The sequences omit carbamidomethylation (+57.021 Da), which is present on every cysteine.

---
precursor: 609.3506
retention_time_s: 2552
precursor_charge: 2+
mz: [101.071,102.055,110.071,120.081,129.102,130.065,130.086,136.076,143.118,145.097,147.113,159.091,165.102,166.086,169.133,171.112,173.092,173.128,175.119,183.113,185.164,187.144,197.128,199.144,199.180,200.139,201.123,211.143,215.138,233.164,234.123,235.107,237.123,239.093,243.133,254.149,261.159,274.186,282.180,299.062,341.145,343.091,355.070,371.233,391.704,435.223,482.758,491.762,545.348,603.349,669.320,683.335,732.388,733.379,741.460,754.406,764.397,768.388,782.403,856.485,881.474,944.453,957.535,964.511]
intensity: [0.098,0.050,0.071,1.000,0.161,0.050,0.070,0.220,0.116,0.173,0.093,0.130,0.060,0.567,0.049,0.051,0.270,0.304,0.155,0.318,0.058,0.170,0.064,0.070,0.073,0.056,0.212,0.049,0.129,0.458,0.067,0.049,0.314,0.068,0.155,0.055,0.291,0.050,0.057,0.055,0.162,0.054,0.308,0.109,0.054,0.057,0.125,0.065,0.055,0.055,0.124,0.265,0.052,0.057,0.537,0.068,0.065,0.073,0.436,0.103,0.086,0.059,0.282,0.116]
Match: IFTDPVTGLVR
Match confidence: confident
Formula: C56H92N14O16
Theoretical neutral mass: 1216.6816 Da
Precursor mass error: +4.2 ppm
Order taken from the database: I1-F2, P5-L9
Matched peaks: y1 = 175.12, y2 = 274.19, y7 = 741.46, y7 2+ = 371.23, y8 = 856.49, y9 = 957.54, b2 = 261.16, a2 = 233.16, imm. F = 120.08

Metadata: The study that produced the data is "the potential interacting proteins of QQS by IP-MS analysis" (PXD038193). Taxonomy: Arabidopsis thaliana. Experimental condition: material: anthers; time: flower stage 12-15; genotype: QQS overexpression (35S:QQS-GFP); extract: anti-GFP immunoprecipitation. The protease here was trypsin. The peptide ions were fragmented by HCD; the mass spectrometer was LTQ.